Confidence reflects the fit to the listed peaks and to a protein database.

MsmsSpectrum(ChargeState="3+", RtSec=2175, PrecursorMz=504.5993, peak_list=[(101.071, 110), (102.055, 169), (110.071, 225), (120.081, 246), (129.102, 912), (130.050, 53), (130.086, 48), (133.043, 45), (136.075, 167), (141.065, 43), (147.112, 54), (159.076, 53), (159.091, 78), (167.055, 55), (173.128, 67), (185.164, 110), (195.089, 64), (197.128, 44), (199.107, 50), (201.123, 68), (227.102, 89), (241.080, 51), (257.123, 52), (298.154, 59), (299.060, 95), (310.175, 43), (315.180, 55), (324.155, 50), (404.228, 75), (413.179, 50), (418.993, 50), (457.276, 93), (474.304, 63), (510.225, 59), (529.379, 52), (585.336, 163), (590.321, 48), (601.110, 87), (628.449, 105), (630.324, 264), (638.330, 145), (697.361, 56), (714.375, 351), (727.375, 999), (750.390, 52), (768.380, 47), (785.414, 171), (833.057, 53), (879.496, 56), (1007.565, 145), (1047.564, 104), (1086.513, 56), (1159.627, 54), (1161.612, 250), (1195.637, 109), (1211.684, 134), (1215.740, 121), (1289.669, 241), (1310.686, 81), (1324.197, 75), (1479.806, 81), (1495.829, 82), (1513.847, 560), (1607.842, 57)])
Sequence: KSQLQEAPPEWKA
Estimated confidence: 99%
Modifications: none
Formula: C68H106N18O21
Monoisotopic mass: 1510.7780 Da
Mass error: -1.3 ppm
Share of listed intensity explained: 34%
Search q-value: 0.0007
Order not shown by the fragments: K1-L4, P9-E10, W11-A13
What each peak is: 727.375 -> y6 | 714.375 -> b6 | 630.324 -> y5 | 785.414 -> b7 | 102.055 -> E immonium | 585.336 -> b5 | 638.330 -> int PPEWK | 101.071 -> Q immonium | 457.276 -> b4 | 159.091 -> W immonium | 404.228 -> y3 | 201.123 -> y2-NH3 | 413.179 -> int PEW | 199.107 -> b2-NH3 | 324.155 -> int PPE

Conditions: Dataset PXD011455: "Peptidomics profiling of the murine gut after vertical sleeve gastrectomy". Sample species: Mus musculus. Conditions of this sample: extract: 80% acetonitrile supernatant, HLB solid phase extraction, reduced and alkylated peptides. Sample preparation did not include digestion with a protease. The instrument used was Q Exactive.